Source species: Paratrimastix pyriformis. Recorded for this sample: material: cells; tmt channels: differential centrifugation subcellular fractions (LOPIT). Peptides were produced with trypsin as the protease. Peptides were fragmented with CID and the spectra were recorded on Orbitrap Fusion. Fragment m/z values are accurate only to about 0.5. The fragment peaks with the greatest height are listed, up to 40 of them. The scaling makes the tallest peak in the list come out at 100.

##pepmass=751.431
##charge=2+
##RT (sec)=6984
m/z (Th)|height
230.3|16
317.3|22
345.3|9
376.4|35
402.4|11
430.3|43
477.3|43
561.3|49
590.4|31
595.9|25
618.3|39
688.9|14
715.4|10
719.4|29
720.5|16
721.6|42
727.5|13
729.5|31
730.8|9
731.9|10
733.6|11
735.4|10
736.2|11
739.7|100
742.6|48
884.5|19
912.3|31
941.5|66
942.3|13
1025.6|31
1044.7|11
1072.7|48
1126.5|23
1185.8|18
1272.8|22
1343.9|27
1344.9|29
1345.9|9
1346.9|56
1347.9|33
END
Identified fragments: 941.5 = y6 | 561.3 = b3 | 1072.7 = y7 | 742.6 = parent-H2O++ | 477.3 = y2 | 430.3 = b2 | 618.3 = b4 | 376.4 = y1 | 1025.6 = b7 | 590.4 = y3 | 912.3 = b6 | 1126.5 = b8 | 317.3 = b1 | 884.5 = y5 | 1185.8 = y8 | 942.3 = y6 isotope | 402.4 = a2 | 735.4 = y4-H2O
Hits:
  (tmt)-SLMGMYLTK(tmt) (almost certain)
PTMs: a TMT 6/10/11-plex tag on the N-terminus and a TMT 6/10/11-plex tag on K9
Elemental formula: C62[13C]8H118N12[15N]2O17S2
Calculated monoisotopic mass: 1500.8450 Da
Explained intensity: 52%
Bond coverage: 7 of 8
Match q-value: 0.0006
Protein: 97 kDa heat shock protein (PAPYR_1497, A0ABQ8UTH8)
Taxon: Paratrimastix pyriformis
Observed mass: 1500.847 Da
Cleavage: one end was not made by the enzyme
Residues the ladder does not order: M5-Y6